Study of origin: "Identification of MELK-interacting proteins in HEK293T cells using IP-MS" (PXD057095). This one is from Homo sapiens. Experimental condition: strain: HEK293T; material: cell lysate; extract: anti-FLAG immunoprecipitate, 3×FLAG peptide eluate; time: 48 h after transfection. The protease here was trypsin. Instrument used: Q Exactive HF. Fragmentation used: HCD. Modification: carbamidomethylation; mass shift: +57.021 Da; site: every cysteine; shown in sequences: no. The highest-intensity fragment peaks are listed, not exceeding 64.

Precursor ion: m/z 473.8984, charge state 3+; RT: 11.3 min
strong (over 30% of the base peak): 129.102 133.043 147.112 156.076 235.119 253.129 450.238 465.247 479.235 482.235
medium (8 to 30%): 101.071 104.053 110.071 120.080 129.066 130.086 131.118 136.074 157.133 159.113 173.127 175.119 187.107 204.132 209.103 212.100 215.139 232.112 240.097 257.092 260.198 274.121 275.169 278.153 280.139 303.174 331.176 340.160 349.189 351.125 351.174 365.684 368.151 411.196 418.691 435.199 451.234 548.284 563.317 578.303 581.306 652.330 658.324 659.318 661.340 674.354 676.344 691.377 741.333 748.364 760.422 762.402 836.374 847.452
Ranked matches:
#1 AHAAQVTCVAASPH: secure
Modified residues: only the fixed ones | Chemical formula: C59H94N20O19S | Calculated mass: 1418.6725 Da | Intensity explained: 40% | Bond coverage: 12 of 13 | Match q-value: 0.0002
Assigned peaks: 156.076 (y1+), 253.129 (y2+), 340.160 (y3+), 411.196 (y4+), 482.235 (y5+), 581.306 (y6+), 741.333 (y7+), 209.103 (b2+), 280.139 (b3+), 351.174 (b4+), 479.235 (b5+), 578.303 (b6+), 235.119 (y2-H2O+), 661.340 (b7-H2O+), 331.176 (b7-H2O++), 101.071 (immonium Q), 110.071 (immonium H), 133.043 (immonium C(cam))